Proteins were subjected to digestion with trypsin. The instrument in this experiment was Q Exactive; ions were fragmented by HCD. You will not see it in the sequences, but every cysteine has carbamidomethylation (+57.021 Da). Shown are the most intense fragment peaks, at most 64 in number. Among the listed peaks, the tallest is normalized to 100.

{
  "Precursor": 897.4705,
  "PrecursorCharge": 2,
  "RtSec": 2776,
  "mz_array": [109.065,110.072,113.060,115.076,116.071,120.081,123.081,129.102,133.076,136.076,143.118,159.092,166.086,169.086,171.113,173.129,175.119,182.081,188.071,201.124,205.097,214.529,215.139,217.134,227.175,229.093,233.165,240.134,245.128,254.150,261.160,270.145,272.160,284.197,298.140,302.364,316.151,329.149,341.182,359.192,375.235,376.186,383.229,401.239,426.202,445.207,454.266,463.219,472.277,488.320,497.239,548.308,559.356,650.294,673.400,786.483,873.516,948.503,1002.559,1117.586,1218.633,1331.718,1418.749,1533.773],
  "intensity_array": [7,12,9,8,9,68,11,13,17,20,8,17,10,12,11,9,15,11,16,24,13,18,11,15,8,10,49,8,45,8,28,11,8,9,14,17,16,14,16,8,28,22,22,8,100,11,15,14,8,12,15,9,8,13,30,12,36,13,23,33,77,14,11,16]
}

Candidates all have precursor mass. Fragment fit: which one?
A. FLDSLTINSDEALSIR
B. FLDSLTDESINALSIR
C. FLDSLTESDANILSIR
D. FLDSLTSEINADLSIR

B, peptide FLDSLTDESINALSIR. How many b and y ions does each candidate match? 12 for A, 16 for B, 12 for C and 11 for D.

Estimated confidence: secure, 99%
Ion assignments:
120.081  imm(F)
173.129  SL-28 internal
175.119  y1
201.124  SL internal
215.139  LT internal
233.165  a2
254.150  ALS-18 internal
261.160  b2
272.160  ALS internal
298.140  LDS-18 internal
316.151  LDS internal
375.235  y3
376.186  b3
445.207  b4-18
463.219  b4
488.320  y4
559.356  y5
673.400  y6
786.483  y7
873.516  y8
1002.559  y9
1117.586  y10
1218.633  y11
1331.718  y12
1418.749  y13
1533.773  y14